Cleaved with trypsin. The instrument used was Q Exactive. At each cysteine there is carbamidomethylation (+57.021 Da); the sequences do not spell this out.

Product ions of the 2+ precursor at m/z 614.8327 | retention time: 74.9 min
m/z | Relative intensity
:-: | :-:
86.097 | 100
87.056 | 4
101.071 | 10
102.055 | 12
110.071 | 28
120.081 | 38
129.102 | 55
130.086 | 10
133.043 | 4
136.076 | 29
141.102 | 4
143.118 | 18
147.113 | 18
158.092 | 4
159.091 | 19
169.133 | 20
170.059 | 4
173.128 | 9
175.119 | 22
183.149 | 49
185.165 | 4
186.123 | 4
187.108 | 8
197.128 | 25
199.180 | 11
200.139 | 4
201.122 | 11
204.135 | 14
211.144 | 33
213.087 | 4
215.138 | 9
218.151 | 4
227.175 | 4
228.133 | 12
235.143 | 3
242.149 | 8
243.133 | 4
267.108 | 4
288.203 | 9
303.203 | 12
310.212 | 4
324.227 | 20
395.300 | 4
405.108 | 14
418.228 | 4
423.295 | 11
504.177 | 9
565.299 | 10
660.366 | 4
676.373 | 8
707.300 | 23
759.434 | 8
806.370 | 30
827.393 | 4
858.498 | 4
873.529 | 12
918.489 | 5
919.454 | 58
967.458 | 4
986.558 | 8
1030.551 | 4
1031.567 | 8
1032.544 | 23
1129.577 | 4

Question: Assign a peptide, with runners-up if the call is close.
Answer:
1. VPILVCEDVGK (secure)

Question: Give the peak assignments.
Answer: 86.097 -> imm(L/I), 102.055 -> imm(E), 129.102 -> y1-H2O+, 130.086 -> y1-NH3+, 133.043 -> imm(C(cam)), 147.113 -> y1+, 169.133 -> a2+, 183.149 -> internal-PI-CO, 186.123 -> y2-H2O+, 187.108 -> y2-NH3+, 197.128 -> b2+, 199.180 -> internal-IL-CO, 204.135 -> y2+, 211.144 -> internal-PI, 227.175 -> internal-IL, 303.203 -> y3+, 310.212 -> b3+, 324.227 -> internal-PIL, 395.300 -> a4+, 405.108 -> internal-CED, 418.228 -> y4+, 423.295 -> b4+, 504.177 -> internal-VCED, 565.299 -> y10++, 707.300 -> y6+, 806.370 -> y7+, 919.454 -> y8+, 1032.544 -> y9+